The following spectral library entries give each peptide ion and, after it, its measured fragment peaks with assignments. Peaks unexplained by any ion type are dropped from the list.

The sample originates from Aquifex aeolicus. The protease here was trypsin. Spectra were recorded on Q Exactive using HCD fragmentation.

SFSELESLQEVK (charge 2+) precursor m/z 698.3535
1161.599 (rel. 0.57)(y10) 1143.589 (rel. 0.04)(y10-H2O)
1074.567 (rel. 0.15)(y9) 1056.553 (rel. 0.04)(y9-H2O)
945.525 (rel. 0.40)(y8) 832.440 (rel. 0.50)(y7)
814.433 (rel. 0.05)(y7-H2O) 703.397 (rel. 0.43)(y6)
616.366 (rel. 0.09)(y5) 546.253 (rel. 0.06)(b5-H2O)
503.283 (rel. 0.14)(y4) 486.255 (rel. 0.06)(y4-NH3)
485.272 (rel. 0.04)(y4-H2O) 458.223 (rel. 0.05)(ESLQ internal)
451.182 (rel. 0.06)(b4) 433.171 (rel. 0.13)(b4-H2O)
375.223 (rel. 0.08)(y3) 357.212 (rel. 0.05)(y3-H2O)
330.164 (rel. 0.09)(SEL internal) 322.139 (rel. 0.09)(b3)
312.155 (rel. 0.06)(SEL-H2O internal) 304.129 (rel. 0.11)(b3-H2O)
246.181 (rel. 0.08)(y2) 243.134 (rel. 0.12)(EL internal)
235.108 (rel. 0.34)(b2) 217.082 (rel. 0.18)(SE internal)
215.139 (rel. 0.09)(EL-CO internal) 207.113 (rel. 1.00)(a2)
201.123 (rel. 0.05)(SL internal) 199.072 (rel. 0.05)(SE-H2O internal)
189.087 (rel. 0.06)(SE-CO internal)
Confidence: 0.99

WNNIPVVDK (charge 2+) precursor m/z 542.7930
898.498 (rel. 0.27)(y8) 881.472 (rel. 0.09)(y8-NH3)
784.456 (rel. 0.24)(y7) 670.414 (rel. 0.15)(y6)
557.329 (rel. 1.00)(y5) 539.321 (rel. 0.05)(y5-H2O)
534.280 (rel. 0.07)(precursor-NH3++) 511.228 (rel. 0.07)(b4-NH3)
460.276 (rel. 0.05)(y4) 415.171 (rel. 0.12)(b3)
411.224 (rel. 0.15)(PVVD internal) 398.145 (rel. 0.14)(b3-NH3)
361.208 (rel. 0.23)(y3) 342.176 (rel. 0.06)(NNI internal)
301.129 (rel. 0.20)(b2) 296.197 (rel. 0.11)(PVV internal)
284.102 (rel. 0.30)(b2-NH3) 262.139 (rel. 0.21)(y2)
229.093 (rel. 0.06)(NN internal) 228.134 (rel. 0.04)(NI internal)
200.139 (rel. 0.04)(NI-CO internal) 197.128 (rel. 0.15)(PV internal)
169.133 (rel. 0.06)(PV-CO internal) 159.091 (rel. 0.68)(imm(W))
Confidence: 0.99

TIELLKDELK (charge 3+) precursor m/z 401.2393
858.523 (rel. 0.09)(y7) 745.448 (rel. 0.29)(y6)
632.364 (rel. 0.23)(y5) 615.330 (rel. 0.19)(y5-NH3)
550.835 (rel. 0.09)(y9++) 504.268 (rel. 0.16)(y4)
494.790 (rel. 0.11)(y8++ isotope) 494.288 (rel. 0.09)(y8++)
485.284 (rel. 0.29)(y8-H2O++) 429.770 (rel. 0.08)(y7++)
373.225 (rel. 0.12)(y6++) 260.196 (rel. 0.70)(y2)
242.186 (rel. 0.12)(y2-H2O) 215.139 (rel. 0.46)(b2)
197.128 (rel. 0.13)(b2-H2O) 187.144 (rel. 1.00)(a2)
Confidence: 0.99